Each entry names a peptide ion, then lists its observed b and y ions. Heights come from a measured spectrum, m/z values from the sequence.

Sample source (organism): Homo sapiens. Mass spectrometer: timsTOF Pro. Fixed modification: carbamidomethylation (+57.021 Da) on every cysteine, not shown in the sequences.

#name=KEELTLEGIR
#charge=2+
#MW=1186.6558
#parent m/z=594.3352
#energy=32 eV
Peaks
1) (258.145 20%) b2
2) (288.203 44%) y2
3) (345.224 30%) y3
4) (387.187 10%) b3
5) (474.267 40%) y4
6) (500.271 25%) b4
7) (587.351 46%) y5
8) (601.319 14%) b5
9) (688.399 52%) y6
10) (714.403 9%) b6
11) (801.483 71%) y7
12) (843.446 25%) b7
13) (900.467 20%) b8
14) (930.525 65%) y8
15) (1059.568 100%) y9
END

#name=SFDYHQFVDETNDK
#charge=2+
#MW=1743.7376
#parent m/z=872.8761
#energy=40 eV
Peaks
1) (262.140 81%) y2
2) (350.135 81%) b3
3) (376.183 100%) y3
4) (606.273 58%) y5
5) (650.257 40%) b5
6) (721.300 64%) y6
7) (778.315 29%) b6
8) (820.368 52%) y7
9) (925.384 50%) b7
10) (967.437 44%) y8
11) (1024.452 56%) b8
12) (1095.495 48%) y9
13) (1139.479 71%) b9
14) (1268.522 37%) b10
END

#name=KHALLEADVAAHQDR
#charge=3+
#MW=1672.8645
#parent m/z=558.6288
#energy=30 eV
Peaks
1) (266.161 73%) b2
2) (290.146 54%) y2
3) (313.654 28%) y5^2
4) (337.198 55%) b3
5) (349.172 61%) y6^2
6) (382.227 83%) b7^2
7) (418.204 30%) y3
8) (439.740 64%) b8^2
9) (450.282 51%) b4
10) (456.220 43%) y8^2
11) (489.274 44%) b9^2
12) (555.263 84%) y4
13) (556.260 43%) y10^2
14) (563.366 47%) b5
15) (612.802 49%) y11^2
16) (626.300 47%) y5
17) (669.344 100%) y12^2
18) (692.409 27%) b6
19) (697.338 18%) y6
20) (704.863 42%) y13^2
21) (750.384 46%) b14^2
22) (763.446 5%) b7
23) (773.392 51%) y14^2
24) (796.406 61%) y7
25) (878.473 33%) b8
26) (911.433 39%) y8
27) (977.541 31%) b9
28) (982.470 43%) y9
29) (1048.579 26%) b10
30) (1111.513 25%) y10
END

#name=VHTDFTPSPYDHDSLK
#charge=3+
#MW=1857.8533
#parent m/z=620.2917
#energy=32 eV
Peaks
1) (237.135 69%) b2
2) (260.197 76%) y2
3) (453.209 44%) b4
4) (487.733 100%) y8^2
5) (573.267 89%) b10^2
6) (579.775 44%) y10^2
7) (599.315 85%) y5
8) (600.278 36%) b5
9) (630.299 87%) y11^2
10) (701.325 74%) b6
11) (714.342 53%) y6
12) (811.870 47%) y14^2
13) (877.405 57%) y7
14) (885.410 38%) b8
15) (974.458 49%) y8
16) (1061.490 68%) y9
17) (1158.543 54%) y10
END

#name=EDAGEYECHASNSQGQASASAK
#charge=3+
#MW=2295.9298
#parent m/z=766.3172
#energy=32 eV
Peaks
1) (373.135 63%) b4
2) (463.251 76%) y5
3) (467.733 100%) y10^2
4) (534.288 59%) y6
5) (662.347 56%) y7
6) (682.246 51%) b12^2
7) (719.368 79%) y8
8) (752.334 74%) y15^2
9) (816.855 32%) y16^2
10) (847.427 58%) y9
11) (898.387 46%) y17^2
12) (934.459 38%) y10
13) (991.419 69%) y19^2
14) (1048.502 46%) y11
15) (1135.534 55%) y12
END

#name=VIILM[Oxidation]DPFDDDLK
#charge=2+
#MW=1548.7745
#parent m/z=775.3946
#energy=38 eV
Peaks
1) (213.160 66%) b2
2) (326.244 68%) b3
3) (375.224 50%) y3
4) (439.328 60%) b4
5) (490.251 89%) y4
6) (605.278 48%) y5
7) (701.390 60%) b6
8) (752.346 100%) y6
9) (849.399 47%) y7
10) (964.426 85%) y8
11) (1060.538 68%) b9
12) (1111.461 16%) y9
13) (1175.565 35%) b10
14) (1224.545 53%) y10
END

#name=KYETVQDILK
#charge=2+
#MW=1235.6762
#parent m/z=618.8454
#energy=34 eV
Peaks
1) (260.197 76%) y2
2) (373.281 77%) y3
3) (421.208 91%) b3
4) (488.308 82%) y4
5) (522.256 76%) b4
6) (616.366 54%) y5
7) (715.435 61%) y6
8) (749.383 54%) b6
9) (816.483 50%) y7
10) (864.410 100%) b7
11) (945.525 58%) y8
12) (977.494 41%) b8
13) (1090.578 58%) b9
14) (1108.589 40%) y9
END

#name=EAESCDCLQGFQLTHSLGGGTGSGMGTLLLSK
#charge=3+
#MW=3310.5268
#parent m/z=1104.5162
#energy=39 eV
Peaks
1) (234.145 45%) y2
2) (460.313 100%) y4
3) (577.192 59%) b5
4) (674.445 43%) y6
5) (692.219 66%) b6
6) (731.466 50%) y7
7) (888.869 68%) b15^2
8) (965.334 69%) b8
9) (988.927 70%) b17^2
10) (1006.560 72%) y10
11) (1008.033 54%) y21^2
12) (1045.949 95%) b19^2
13) (1063.582 8%) y11
14) (1093.392 49%) b9
15) (1110.078 77%) y23^2
16) (1174.107 57%) y24^2
17) (1291.041 83%) b25^2
18) (1319.552 92%) b26^2
19) (1335.694 30%) y15
20) (1368.178 83%) y27^2
END

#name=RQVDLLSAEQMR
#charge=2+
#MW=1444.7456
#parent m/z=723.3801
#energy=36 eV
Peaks
1) (563.261 31%) y4
2) (612.346 100%) b5
3) (634.298 42%) y5
4) (834.414 71%) y7
5) (883.500 46%) b8
6) (947.498 36%) y8
7) (1062.525 73%) y9
8) (1161.593 27%) y10
END